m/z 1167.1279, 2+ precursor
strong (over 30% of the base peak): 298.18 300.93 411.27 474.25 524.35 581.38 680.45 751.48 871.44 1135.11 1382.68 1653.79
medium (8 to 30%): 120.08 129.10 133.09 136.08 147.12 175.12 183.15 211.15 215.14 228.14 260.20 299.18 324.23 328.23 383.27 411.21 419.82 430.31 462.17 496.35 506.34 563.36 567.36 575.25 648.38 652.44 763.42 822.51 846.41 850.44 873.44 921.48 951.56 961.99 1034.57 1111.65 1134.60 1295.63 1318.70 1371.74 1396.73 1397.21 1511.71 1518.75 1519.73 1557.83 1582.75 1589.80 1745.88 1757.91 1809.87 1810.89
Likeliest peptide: SPLLIGVAAESNM[Oxidation]LASDAM[Oxidation]AVIK, probability 99%
Modified residues: oxidation on M13 and oxidation on M19; Error: +16.9 ppm; Neutral mass: 2332.241 Da; Stretches of unproven order: S1-L3, N12-M13, A18-M19, A20-V21
Assigned peaks:
  147.12 y1 +K
  260.20 y2 +I
  430.31 y4 +AV
  648.38 y6 +AM[Oxidation]
  763.42 y7 +D
  850.44 y8 +S
  921.48 y9 +A
  1034.57 y10 +L
  1295.63 y12 +NM[Oxidation]
  1382.68 y13 +S
  1511.71 y14 +E
  1582.75 y15 +A
  1653.79 y16 +A
  1809.87 y18 +GV
  961.99 y19^2 +I
  298.18 b3 +SPL
  411.27 b4 +L
  524.35 b5 +I
  581.38 b6 +G
  680.45 b7 +V
  751.48 b8 +A
  822.51 b9 +A
  951.56 b10 +E
  129.10 y1-H2O
  1518.75 y15-CH4SO
  1589.80 y16-CH4SO
  506.34 b5-H2O
  563.36 b6-H2O
  1134.60 b12-H2O
  383.27 a4
  496.35 a5
  183.15 int(PL-CO)
  211.15 int(PL)
  228.14 int(GVA)
  324.23 int(PLL)

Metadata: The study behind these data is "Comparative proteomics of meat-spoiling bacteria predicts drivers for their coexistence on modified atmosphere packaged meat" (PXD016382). Conditions of this sample: material: bacterial cells; medium: meat simulation medium; time: exponential growth phase. Proteolytic enzyme: trypsin. MS instrument: Q Exactive HF-X | fragmentation: HCD.